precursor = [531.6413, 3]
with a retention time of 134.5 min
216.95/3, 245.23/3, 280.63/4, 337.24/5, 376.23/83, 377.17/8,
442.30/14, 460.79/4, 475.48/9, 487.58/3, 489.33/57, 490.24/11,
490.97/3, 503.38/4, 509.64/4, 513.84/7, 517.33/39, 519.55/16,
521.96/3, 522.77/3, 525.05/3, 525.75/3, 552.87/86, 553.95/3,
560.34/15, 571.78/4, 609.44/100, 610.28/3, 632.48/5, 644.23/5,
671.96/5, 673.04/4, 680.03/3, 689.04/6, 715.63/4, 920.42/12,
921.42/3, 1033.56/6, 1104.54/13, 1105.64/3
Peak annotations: 216.95 (b2), 245.23 (y2 2+), 280.63 (y3 2+), 337.24 (y4 2+), 376.23 (y1), 377.17 (y1 isotope), 460.79 (b8 2+), 475.48 (y6 2+), 489.33 (y2), 490.24 (y2 isotope), 517.33 (b9 2+), 525.05 (y7 2+), 552.87 (b10 2+), 560.34 (y3), 609.44 (b11 2+), 632.48 (y9 2+), 644.23 (b6), 680.03 (y10-H2O 2+), 689.04 (y10 2+), 920.42 (b8), 921.42 (b8 isotope), 1033.56 (b9), 1104.54 (b10), 1105.64 (b10 isotope)
Likeliest peptide: SEISQVFEIALK[+229.1629] 99%
Modified residues: a TMT 6/10/11-plex tag on K12 | Elemental formula: C70[13C]4H122N15[15N]O22 | Calculated mass: 1591.9024 Da | Backbone bonds with an ion: 8 of 11 | Protein: Double-stranded RNA-binding protein Staufen homolog 1 (STAU1, O95793) | Position in protein: 184-195 | Residues whose order the peaks leave open: S1-E2, S4-Q5, F7-E8

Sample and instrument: This sample is of Homo sapiens origin. Chemoproteomic target identification for a tau-aggregate clearing compound: SH-SY5Y cells were treated with photoaffinity/alkyne probe compounds with or without excess competitor compound, and probe-labelled proteins were enriched and quantified by TMT multiplexing. The study aims to find the protein targets (e.g. ER thioredoxin-domain proteins) that mediate tau aggregate clearance. Recorded for this sample: strain: SH-SY5Y; material: cell lysate; extract: streptavidin enrichment of probe-labelled proteins. Protease used: trypsin. The peptide ions were fragmented by CID; the mass spectrometer was Orbitrap Fusion Lumos. MS2 resolution: low (0.5 m/z tolerance).